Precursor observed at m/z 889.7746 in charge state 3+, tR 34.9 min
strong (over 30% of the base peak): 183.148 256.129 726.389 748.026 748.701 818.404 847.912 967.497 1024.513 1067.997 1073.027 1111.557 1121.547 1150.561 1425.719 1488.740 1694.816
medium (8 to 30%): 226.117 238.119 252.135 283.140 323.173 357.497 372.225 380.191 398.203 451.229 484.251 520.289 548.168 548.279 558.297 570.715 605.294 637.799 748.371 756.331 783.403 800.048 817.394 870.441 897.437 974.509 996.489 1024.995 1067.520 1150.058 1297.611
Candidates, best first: {"TGPIGPPGPAGAPGDKGESGPSGPAGPTGAR": 0.90}
Elemental formula: C113H179N35O40; Calculated mass: 2666.3049 Da; Precursor error: -1.1 ppm; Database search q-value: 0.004; Taxon: Homo sapiens; Cleavage: one end was not made by the enzyme
What each peak is: 1694.82: y19, 967.50: y11, 1024.51: y12, 1111.56: y13, 1121.55: y26++, 847.91: y19++, 1073.03: y25++, 256.13: b3, 726.39: y8, 1150.56: y27++ isotope, 1425.72: y16, 783.40: y9, 451.23: int(PGPAGA), 226.12: int(GPA), 1297.61: y15, 1150.06: y27++, 558.30: y6, 870.44: y10, 398.20: int(PGDK), 484.25: y11++, 380.19: int(PGPAG), 238.12: b3-H2O, 252.14: int(GPP), 283.14: int(GPAG), 323.17: int(PGPA)

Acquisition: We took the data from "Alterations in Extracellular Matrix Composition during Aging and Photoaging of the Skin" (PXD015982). The sample comes from Homo sapiens. Protease used: trypsin. Fragment spectra were generated by HCD and measured on LTQ Orbitrap Velos.